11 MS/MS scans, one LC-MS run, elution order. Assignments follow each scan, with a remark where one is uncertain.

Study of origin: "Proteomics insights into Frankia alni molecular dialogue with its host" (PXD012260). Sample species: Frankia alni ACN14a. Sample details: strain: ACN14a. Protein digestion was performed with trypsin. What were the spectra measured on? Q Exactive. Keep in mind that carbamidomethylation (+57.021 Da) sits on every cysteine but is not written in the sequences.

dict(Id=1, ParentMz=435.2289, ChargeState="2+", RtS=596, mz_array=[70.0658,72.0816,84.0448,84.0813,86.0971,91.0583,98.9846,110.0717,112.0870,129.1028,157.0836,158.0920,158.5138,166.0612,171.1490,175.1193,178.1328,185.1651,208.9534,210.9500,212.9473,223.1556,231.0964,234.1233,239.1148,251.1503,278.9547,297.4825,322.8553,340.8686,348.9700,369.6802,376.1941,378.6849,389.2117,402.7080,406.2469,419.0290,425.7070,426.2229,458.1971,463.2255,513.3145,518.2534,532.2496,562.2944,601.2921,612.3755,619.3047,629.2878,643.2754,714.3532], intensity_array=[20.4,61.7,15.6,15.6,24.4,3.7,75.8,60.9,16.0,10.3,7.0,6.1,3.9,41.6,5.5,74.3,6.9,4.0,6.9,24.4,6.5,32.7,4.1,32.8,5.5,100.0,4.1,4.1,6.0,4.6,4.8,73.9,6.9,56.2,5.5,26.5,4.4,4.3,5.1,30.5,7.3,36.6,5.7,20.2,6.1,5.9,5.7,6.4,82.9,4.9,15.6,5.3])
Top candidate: LHTEVDR
Chance of being right: 90%
Fragment matches: 72.0816 is immonium V | 84.0448 is immonium E-H2O | 86.0971 is immonium L/I | 110.0717 is immonium H | 112.0870 is immonium R-NH3 | 158.0920 is y1-NH3 | 175.1193 is y1 | 223.1556 is a2 | 231.0964 is internal-TE | 239.1148 is internal-HT | 251.1503 is b2 | 369.6802 is y6-H2O^2 | 378.6849 is y6^2 | 389.2117 is y3 | 426.2229 is precursor-H2O^2 | 463.2255 is b4-H2O | 518.2534 is y4 | 562.2944 is b5-H2O | 601.2921 is y5-H2O | 619.3047 is y5

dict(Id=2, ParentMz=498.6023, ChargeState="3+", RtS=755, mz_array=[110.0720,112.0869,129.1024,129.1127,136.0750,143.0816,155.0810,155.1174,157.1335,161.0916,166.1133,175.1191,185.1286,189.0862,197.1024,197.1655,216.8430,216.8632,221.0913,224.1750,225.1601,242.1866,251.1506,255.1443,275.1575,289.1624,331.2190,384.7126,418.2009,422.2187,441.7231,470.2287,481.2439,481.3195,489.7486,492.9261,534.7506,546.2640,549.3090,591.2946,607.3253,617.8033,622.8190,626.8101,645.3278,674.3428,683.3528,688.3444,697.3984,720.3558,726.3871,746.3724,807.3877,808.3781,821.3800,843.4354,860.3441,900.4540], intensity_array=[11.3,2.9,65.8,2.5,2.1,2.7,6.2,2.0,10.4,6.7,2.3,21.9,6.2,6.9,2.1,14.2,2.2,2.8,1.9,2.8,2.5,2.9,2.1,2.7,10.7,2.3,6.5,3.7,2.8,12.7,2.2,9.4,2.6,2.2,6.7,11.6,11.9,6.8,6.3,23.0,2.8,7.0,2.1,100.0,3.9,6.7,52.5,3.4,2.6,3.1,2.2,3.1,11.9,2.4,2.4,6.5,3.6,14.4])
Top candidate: no peptide assigned

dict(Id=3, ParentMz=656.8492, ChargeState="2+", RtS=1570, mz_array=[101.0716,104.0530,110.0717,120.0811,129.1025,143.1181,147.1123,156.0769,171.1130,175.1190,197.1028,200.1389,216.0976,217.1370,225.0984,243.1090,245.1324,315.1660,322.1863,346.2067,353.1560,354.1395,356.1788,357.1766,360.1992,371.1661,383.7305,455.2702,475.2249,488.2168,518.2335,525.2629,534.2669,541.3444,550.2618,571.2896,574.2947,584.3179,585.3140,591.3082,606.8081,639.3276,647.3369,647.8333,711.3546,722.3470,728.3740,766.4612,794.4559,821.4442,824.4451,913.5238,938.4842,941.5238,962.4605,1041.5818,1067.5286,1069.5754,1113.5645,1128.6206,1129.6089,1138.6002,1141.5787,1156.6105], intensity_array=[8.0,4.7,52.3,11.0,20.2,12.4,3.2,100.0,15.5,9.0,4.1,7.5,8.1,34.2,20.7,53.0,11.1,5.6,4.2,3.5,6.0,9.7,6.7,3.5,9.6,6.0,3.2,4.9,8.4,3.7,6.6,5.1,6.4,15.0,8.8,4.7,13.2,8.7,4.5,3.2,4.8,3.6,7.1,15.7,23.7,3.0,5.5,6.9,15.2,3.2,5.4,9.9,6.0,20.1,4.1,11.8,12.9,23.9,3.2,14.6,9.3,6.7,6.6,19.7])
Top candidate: unknown
Several fragments fit a peptide of similar m/z: MIENLHVDNAR (2+), giving 175.1190 is y1 | 245.1324 is b2 | 360.1992 is y3 | 475.2249 is y4 | 488.2168 is b4 | 574.2947 is y5 | 711.3546 is y6 | 938.4842 is y8 | 1067.5286 is y9

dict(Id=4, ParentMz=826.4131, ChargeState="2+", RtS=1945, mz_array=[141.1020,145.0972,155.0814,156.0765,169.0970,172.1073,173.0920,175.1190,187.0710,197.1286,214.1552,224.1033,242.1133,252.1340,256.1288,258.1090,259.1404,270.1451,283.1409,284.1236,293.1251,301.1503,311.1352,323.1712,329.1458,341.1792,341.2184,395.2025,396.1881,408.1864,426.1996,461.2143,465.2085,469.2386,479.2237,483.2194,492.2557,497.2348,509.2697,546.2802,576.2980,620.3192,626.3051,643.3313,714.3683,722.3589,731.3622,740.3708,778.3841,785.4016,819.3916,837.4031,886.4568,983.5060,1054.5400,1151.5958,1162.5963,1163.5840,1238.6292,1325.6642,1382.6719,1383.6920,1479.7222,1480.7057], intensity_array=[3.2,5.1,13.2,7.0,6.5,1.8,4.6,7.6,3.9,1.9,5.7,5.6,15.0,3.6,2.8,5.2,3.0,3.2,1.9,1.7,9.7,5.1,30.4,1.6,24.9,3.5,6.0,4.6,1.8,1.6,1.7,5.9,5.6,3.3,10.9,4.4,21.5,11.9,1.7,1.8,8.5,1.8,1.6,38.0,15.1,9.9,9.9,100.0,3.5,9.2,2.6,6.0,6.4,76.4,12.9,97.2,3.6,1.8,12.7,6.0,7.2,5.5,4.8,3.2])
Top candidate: unassigned

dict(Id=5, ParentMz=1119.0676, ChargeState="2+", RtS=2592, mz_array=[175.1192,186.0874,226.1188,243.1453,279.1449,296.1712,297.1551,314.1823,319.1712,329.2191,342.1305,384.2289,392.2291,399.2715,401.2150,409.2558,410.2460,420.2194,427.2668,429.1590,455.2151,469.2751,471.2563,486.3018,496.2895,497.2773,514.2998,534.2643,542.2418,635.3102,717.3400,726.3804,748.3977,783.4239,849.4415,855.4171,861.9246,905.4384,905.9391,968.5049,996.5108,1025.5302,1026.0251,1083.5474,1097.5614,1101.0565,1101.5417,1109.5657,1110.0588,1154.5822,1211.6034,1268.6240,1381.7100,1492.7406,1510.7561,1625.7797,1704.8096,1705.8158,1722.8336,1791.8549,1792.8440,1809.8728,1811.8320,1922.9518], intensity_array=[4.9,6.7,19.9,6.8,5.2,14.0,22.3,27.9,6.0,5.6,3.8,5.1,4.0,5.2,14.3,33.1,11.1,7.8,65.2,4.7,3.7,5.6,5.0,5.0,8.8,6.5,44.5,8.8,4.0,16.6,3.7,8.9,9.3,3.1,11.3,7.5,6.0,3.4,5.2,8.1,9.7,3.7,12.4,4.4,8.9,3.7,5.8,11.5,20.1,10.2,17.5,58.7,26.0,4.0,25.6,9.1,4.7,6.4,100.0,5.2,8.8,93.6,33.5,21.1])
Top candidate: unknown
Several fragments fit a peptide of similar m/z: ANKISPDELGGGTFTLTNTGSR (2+), giving 175.1192 is y1 | 186.0874 is b2 | 314.1823 is b3 | 319.1712 is y3 | 420.2194 is y4 | 427.2668 is b4 | 514.2998 is b5 | 534.2643 is y5 | 635.3102 is y6 | 726.3804 is b7 | 748.3977 is y7 | 849.4415 is y8 | 855.4171 is b8 | 968.5049 is b9 | 996.5108 is y9 | 1025.5302 is b10 | 1097.5614 is y10 | 1154.5822 is y11 | 1211.6034 is y12 | 1268.6240 is y13 | 1381.7100 is y14 | 1510.7561 is y15 | 1625.7797 is y16 | 1722.8336 is y17 | 1809.8728 is y18 | 1922.9518 is y19

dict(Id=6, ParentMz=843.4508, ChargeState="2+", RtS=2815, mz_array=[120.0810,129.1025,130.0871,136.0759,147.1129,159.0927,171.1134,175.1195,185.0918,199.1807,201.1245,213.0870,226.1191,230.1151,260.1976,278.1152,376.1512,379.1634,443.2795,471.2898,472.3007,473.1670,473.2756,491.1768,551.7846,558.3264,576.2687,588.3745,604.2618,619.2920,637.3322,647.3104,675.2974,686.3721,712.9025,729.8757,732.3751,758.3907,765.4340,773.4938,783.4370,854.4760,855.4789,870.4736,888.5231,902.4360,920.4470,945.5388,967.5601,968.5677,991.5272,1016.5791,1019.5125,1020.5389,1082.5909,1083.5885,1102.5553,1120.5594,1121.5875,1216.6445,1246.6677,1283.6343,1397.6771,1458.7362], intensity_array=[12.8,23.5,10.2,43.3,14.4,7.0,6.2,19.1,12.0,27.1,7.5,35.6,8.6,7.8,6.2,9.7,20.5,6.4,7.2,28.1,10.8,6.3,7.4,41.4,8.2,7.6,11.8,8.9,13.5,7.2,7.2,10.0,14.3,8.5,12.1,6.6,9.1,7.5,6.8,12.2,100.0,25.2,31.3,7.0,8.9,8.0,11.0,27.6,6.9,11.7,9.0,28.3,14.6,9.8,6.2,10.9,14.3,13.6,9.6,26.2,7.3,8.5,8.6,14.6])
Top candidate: VQVGERSVALAGTQDR
Chance of being right: 55%
Fragment matches: 175.1195 is y1 | 576.2687 is y5 | 647.3104 is y6 | 729.8757 is y14^2 | 855.4789 is b8

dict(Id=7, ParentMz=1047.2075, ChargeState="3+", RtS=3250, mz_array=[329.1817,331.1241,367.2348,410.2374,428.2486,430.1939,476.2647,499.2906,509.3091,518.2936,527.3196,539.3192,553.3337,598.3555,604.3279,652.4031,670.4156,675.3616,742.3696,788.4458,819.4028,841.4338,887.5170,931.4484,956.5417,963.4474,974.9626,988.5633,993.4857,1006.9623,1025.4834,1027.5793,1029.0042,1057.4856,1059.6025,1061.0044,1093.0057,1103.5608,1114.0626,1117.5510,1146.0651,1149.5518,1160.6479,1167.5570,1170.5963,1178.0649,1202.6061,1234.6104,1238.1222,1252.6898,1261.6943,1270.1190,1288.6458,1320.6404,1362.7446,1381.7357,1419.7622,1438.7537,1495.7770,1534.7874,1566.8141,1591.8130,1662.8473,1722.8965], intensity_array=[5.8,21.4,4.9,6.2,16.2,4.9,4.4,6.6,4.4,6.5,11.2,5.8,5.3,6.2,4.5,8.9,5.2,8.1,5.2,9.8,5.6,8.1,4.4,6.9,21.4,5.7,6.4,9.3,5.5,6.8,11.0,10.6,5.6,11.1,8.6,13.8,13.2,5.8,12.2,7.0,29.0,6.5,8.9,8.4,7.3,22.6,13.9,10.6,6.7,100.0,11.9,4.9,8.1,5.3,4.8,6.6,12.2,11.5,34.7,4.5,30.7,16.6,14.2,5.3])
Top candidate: no peptide assigned
Several fragments fit a peptide of similar m/z: TNDVAGDGTTTATVLAQAMVR (2+), giving 331.1241 is b3 | 430.1939 is b4 | 476.2647 is y4 | 604.3279 is y5 | 675.3616 is y6 | 788.4458 is y7 | 887.5170 is y8 | 988.5633 is y9 | 1059.6025 is y10 | 1160.6479 is y11 | 1261.6943 is y12 | 1362.7446 is y13 | 1419.7622 is y14 | 1534.7874 is y15 | 1591.8130 is y16 | 1662.8473 is y17

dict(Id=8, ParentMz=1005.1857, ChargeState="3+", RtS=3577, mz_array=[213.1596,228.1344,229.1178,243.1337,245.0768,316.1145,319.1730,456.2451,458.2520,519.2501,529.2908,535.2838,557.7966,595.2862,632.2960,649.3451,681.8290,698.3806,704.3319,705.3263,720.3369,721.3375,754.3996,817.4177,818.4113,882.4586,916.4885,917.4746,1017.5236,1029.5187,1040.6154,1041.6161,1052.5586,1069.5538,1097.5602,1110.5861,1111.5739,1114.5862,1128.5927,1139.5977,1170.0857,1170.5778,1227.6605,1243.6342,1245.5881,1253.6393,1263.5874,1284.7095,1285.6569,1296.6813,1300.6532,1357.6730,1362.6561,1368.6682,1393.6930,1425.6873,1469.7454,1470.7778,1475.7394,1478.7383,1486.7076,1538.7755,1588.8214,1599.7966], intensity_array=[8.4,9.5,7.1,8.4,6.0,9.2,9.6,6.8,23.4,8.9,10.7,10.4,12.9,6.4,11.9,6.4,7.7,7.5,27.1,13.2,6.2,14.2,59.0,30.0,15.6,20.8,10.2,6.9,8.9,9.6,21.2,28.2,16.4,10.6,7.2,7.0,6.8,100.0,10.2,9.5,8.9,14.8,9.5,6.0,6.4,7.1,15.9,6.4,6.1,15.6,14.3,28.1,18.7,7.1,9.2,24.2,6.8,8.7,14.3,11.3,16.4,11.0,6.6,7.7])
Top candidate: unassigned
Several fragments fit a peptide of similar m/z: AVGIDLGTTNSVVSVLEGGEPTVIANAEGSR (3+), giving 228.1344 is b3 | 319.1730 is y3 | 456.2451 is b5 | 519.2501 is y5 | 704.3319 is y7 | 817.4177 is y8 | 916.4885 is y9 | 1029.5187 is b11 | 1114.5862 is y11 | 1128.5927 is b12 | 1227.6605 is b13 | 1243.6342 is y12 | 1300.6532 is y13 | 1357.6730 is y14 | 1486.7076 is y15 | 1599.7966 is y16

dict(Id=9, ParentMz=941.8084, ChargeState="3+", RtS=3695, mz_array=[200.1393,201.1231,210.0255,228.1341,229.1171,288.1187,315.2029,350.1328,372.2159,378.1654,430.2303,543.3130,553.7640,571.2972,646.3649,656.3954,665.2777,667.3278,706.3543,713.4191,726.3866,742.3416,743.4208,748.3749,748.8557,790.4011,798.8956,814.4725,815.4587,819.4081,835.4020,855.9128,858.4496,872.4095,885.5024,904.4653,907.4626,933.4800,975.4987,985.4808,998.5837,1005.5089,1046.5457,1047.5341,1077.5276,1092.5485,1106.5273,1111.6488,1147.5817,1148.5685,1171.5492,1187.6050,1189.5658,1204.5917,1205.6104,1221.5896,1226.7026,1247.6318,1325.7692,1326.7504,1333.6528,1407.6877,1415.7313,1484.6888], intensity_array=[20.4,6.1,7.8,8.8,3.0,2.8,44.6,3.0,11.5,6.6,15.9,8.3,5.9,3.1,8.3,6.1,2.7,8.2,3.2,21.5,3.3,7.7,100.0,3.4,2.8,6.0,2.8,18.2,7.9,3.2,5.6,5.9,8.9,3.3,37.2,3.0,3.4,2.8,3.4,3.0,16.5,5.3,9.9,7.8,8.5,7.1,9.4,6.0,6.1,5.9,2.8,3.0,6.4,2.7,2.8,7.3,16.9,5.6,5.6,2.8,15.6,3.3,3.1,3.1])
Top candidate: SATTDLEATLEGLLSVESFDPPAGFVR with an M+1 precursor
Chance of being right: 90%
Fragment matches: 350.1328 is internal-SFD | 372.2159 is y7^2 | 646.3649 is y6 | 726.3866 is y7-NH3 | 743.4208 is y7 | 858.4496 is y8 | 872.4095 is b9-H2O | 985.4808 is b10-H2O | 1005.5089 is y9 | 1092.5485 is y10 | 1171.5492 is b12-H2O | 1189.5658 is b12 | 1221.5896 is y11 | 1407.6877 is y13 | 1415.7313 is b14

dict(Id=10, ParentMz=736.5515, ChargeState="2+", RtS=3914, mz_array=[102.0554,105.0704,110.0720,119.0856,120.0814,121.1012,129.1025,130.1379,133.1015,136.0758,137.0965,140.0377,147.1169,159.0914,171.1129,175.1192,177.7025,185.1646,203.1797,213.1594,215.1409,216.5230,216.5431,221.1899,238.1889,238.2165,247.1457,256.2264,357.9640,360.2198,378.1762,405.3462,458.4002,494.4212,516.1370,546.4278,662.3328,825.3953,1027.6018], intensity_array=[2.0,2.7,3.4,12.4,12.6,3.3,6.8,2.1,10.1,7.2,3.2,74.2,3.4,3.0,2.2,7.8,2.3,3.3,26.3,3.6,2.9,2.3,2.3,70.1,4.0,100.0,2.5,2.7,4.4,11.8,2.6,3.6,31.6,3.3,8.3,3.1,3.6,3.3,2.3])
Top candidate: no confident match

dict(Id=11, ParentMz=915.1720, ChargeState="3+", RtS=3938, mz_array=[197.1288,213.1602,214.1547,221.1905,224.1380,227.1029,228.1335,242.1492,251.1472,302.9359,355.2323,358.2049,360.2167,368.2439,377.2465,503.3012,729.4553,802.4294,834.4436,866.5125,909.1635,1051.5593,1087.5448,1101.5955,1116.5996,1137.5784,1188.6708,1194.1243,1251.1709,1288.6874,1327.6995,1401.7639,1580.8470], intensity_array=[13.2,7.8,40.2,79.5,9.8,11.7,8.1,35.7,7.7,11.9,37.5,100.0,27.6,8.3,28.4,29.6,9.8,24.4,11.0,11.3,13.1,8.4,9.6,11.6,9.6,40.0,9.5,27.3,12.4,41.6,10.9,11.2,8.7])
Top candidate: unknown